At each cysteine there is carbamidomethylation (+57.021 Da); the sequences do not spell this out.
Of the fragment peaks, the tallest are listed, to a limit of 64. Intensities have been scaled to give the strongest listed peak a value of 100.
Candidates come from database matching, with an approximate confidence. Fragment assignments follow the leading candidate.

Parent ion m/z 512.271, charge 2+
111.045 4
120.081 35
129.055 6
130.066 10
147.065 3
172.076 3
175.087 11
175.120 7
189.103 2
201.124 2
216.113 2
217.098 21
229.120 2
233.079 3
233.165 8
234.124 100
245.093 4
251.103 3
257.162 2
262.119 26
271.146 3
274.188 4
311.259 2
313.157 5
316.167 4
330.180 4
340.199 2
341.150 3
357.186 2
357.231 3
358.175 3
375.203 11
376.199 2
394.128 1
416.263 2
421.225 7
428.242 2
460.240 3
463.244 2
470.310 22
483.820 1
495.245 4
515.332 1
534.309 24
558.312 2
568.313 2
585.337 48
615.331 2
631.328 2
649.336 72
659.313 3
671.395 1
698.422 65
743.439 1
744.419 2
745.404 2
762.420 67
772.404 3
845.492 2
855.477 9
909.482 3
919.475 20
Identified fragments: 175.12 -> y(1) +R, 274.19 -> y(2) +V, 421.23 -> y(3) +M[Oxidation], 534.31 -> y(4) +L, 649.34 -> y(5) +D, 762.42 -> y(6) +I, 909.48 -> y(7) +F, 262.12 -> b(2) +NF, 375.20 -> b(3) +I, 257.16 -> y(2)-NH3, 470.31 -> y(4)-CH4SO, 585.34 -> y(5)-CH4SO, 631.33 -> y(5)-H2O, 316.17 -> y(5)-H2O++, 698.42 -> y(6)-CH4SO, 845.49 -> y(7)-CH4SO, 245.09 -> b(2)-NH3, 358.18 -> b(3)-NH3, 234.12 -> a(2), 201.12 -> internal-ID-CO, 229.12 -> internal-ID, 120.08 -> F immonium
Peptide: NFIDLM[Oxidation]VR (0.99)
PTMs: oxidation on M6; Molecular formula: C45H74N12O13S; Monoisotopic mass: 1022.5219 Da; Matched intensity: 76%; Bonds covered: 7 of 7; Precursor neutral mass: 1022.527 Da

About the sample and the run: Sampled organism(s): Homo sapiens. Tandem mass spectra were obtained by HCD.